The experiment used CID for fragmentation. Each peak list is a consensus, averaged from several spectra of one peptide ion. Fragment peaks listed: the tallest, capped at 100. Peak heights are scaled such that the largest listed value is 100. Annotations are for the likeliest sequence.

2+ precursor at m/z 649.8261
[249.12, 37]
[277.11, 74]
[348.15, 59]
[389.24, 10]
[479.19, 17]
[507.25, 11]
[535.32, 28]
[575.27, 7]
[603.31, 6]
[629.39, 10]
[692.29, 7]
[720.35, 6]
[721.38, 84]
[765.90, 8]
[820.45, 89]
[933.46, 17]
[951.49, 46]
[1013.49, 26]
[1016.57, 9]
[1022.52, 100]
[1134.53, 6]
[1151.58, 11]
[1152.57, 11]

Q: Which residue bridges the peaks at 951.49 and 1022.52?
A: The two peaks differ by 71.03; this matches alanine (A), residue mass 71.04.

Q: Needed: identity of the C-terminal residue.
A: It is lysine (K).

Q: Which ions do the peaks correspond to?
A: y5 at 535.32; y7 at 721.38; y8 at 820.45; y9 at 951.49; y10 at 1022.52; y11 at 1151.58; b2 at 277.11; b3 at 348.15; b4 at 479.19; y9-H2O at 933.46; b11-H2O at 1134.53; a2 at 249.12; y11 iso1 at 1152.57

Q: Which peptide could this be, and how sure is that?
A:
1) FEAMVADFGLAK (0.99)

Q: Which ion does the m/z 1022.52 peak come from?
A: m/z 1022.52 = y10; the last 10 residues (AMVADFGLAK), charge 1+.

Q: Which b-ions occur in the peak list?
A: b2, b3 and b4.